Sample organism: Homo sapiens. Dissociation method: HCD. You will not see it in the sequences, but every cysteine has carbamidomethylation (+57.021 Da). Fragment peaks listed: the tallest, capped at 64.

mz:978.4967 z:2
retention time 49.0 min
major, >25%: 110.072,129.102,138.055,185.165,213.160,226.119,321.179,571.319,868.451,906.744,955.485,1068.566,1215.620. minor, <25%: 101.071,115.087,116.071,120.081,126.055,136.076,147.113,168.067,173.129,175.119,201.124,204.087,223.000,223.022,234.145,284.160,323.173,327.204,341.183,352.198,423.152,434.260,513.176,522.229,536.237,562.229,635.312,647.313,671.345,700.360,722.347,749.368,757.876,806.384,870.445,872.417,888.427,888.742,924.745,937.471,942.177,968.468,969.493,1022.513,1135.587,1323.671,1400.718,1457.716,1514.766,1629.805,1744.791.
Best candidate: LVNN[Deamidated]GGGQFLSPAEHISSK
Conf.: high
Next best: none found
Modified residues: deamidation on N4; Theoretical neutral mass: 1954.9749 Da; Bond coverage: 14 of 18; From protein: Peroxisomal trans-2-enoyl-CoA reductase (PECR, Q9BY49); Location: 104-122; Protein's organism: Homo sapiens; Measured neutral mass: 1954.979 Da
Ion assignments: Imm-Q at 101.07; Imm-H at 110.07; Imm-F at 120.08; y1-H2O at 129.10; y1 at 147.11; internal LS-CO at 173.13; a2 at 185.17; internal LS at 201.12; b2 at 213.16; y2 at 234.15; y3 at 321.18; b3 at 327.20; y4 at 434.26; y5 at 571.32; internal PAEHIS at 635.31; y6 at 700.36; y15-NH3^2 at 749.37; y15^2 at 757.88; y16-H2O^2 at 806.38; y8 at 868.45; y17^2 at 872.42; b9 at 888.43; y9-H2O at 937.47; y9 at 955.49; p-H2O^2 at 969.49; y10 at 1068.57; y11 at 1215.62; y13 at 1400.72; y15 at 1514.77; y16 at 1629.81